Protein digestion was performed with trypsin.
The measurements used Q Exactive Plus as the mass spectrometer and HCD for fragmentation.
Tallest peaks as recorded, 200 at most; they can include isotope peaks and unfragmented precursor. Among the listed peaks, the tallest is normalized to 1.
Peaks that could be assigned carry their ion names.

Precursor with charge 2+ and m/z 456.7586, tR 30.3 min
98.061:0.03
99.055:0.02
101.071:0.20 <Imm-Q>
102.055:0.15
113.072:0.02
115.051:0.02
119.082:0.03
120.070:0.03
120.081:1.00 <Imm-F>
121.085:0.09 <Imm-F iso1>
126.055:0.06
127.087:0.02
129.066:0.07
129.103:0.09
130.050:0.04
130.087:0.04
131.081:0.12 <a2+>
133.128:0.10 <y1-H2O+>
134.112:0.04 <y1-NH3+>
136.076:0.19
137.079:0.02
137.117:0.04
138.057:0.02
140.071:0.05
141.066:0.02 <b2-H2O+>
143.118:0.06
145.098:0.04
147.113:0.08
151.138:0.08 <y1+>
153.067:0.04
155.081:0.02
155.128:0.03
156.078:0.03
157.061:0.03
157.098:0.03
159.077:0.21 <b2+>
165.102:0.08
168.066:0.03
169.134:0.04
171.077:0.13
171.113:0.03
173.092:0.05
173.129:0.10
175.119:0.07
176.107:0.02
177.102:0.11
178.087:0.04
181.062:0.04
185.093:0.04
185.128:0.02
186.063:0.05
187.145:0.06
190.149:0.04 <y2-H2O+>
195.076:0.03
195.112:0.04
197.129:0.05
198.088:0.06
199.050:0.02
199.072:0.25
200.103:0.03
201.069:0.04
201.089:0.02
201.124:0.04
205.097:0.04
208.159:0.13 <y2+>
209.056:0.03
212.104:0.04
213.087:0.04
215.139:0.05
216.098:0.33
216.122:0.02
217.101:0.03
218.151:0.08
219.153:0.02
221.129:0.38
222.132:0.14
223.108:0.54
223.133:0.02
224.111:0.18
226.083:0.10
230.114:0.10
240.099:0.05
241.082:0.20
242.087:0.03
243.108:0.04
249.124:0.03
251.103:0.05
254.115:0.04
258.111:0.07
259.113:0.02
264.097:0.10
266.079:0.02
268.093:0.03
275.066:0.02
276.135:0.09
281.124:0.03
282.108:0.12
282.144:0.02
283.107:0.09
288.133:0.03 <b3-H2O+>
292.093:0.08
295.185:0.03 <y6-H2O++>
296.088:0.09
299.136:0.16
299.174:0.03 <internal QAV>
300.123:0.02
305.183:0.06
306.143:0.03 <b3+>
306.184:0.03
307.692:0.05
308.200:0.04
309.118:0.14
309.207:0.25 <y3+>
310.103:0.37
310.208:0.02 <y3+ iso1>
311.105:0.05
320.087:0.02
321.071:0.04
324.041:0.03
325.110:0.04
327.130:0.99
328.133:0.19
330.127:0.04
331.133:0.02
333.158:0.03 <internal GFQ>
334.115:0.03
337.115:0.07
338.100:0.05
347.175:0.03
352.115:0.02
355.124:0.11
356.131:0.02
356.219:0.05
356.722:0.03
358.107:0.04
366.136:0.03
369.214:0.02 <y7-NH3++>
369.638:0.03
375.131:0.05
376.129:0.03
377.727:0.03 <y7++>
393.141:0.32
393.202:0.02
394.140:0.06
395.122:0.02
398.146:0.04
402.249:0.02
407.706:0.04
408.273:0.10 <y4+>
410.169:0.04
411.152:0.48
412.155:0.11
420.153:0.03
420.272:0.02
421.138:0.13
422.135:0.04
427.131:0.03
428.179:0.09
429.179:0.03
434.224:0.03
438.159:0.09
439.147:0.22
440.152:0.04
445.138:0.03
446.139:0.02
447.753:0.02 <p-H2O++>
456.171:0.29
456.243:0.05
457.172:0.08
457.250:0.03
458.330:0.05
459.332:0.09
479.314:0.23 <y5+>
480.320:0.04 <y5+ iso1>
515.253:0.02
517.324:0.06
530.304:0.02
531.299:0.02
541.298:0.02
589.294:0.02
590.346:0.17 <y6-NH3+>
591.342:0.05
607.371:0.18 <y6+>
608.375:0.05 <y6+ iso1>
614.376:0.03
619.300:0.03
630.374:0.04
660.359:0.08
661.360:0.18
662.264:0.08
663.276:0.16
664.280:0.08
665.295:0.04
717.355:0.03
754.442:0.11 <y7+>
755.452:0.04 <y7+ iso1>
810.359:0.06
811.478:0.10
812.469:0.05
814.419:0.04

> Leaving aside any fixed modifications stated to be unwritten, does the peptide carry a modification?
Yes. Present: a SILAC label on K9.

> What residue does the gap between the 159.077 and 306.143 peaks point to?
The gap amounts to 147.066; the matching residue is phenylalanine (F) at residue mass 147.068.

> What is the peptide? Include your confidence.
TGFQAVTGK(+4)
Reliability: 99%
Competing matches: none

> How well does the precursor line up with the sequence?
Theoretical m/z = 456.7580, thus error = +1.3 ppm.